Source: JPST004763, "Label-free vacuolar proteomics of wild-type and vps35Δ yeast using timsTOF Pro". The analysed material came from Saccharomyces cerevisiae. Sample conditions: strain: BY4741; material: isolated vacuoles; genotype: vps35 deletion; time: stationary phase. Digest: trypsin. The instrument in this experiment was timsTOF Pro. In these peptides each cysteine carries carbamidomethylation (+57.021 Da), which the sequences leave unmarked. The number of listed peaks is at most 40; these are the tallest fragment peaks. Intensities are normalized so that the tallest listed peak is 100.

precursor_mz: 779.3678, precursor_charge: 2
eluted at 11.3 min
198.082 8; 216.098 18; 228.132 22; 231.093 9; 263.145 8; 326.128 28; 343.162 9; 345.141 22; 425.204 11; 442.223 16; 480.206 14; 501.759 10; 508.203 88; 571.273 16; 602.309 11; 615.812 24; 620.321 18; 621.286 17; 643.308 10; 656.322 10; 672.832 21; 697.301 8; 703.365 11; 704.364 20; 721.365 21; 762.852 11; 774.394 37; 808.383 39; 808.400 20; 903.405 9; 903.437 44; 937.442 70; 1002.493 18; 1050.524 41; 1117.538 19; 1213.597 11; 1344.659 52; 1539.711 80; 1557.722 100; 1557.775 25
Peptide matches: {"NTEYIESTGSTIDK": "99%"}
Mass error: +0.3 ppm; Observed mass: 1556.721 Da
Fragment assignments: 216.098 b2, 345.141 b3, 480.206 a4, 508.203 b4, 602.309 y6-H2O, 620.321 y6, 621.286 b5, 703.365 y7-H2O, 721.365 y7, 808.400 y8, 937.442 y9, 1050.524 y10, 1213.597 y11, 1557.722 prec